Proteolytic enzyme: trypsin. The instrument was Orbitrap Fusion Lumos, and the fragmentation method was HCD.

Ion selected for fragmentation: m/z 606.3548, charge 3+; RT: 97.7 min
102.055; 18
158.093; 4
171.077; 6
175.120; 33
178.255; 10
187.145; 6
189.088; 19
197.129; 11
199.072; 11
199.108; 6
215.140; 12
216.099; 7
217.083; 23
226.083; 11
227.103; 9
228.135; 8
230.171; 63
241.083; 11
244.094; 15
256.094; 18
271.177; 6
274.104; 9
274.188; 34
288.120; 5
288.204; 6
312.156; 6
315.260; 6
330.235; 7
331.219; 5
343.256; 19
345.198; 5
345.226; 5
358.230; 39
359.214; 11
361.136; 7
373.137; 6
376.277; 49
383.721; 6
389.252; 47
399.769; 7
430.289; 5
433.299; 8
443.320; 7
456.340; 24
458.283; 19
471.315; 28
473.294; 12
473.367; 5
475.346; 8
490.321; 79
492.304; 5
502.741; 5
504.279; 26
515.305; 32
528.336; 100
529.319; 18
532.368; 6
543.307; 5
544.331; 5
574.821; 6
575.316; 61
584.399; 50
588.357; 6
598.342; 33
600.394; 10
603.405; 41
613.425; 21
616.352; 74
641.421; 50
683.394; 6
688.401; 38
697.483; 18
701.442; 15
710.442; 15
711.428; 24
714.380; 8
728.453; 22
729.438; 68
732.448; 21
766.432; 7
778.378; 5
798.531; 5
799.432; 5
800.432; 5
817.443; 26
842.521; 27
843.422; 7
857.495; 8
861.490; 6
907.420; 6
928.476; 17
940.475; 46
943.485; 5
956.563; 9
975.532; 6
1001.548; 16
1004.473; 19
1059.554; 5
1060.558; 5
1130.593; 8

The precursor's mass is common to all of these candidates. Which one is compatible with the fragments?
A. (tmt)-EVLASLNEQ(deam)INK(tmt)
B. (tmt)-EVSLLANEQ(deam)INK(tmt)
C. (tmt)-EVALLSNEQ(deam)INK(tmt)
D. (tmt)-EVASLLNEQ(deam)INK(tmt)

D
Totals of matched b and y ions: 11 for A, 10 for B, 11 for C and 13 for D.

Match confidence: very strong
Annotation: imm(E) = 102.055, cleaved tag = 230.171, a1 = 331.219, b1 = 359.214, internal NEQ(deam) = 373.137, y1 = 376.277, a2 = 430.289, b2 = 458.283, y2-NH3 = 473.294, y2 = 490.321, b3 = 529.319, a4 = 588.357, b4-H2O = 598.342, y3 = 603.405, b4 = 616.352, a5 = 701.442, b5-H2O = 711.428, b5 = 729.438, y4 = 732.448, b6 = 842.521, y5 = 861.490, b7 = 956.563, y6 = 975.532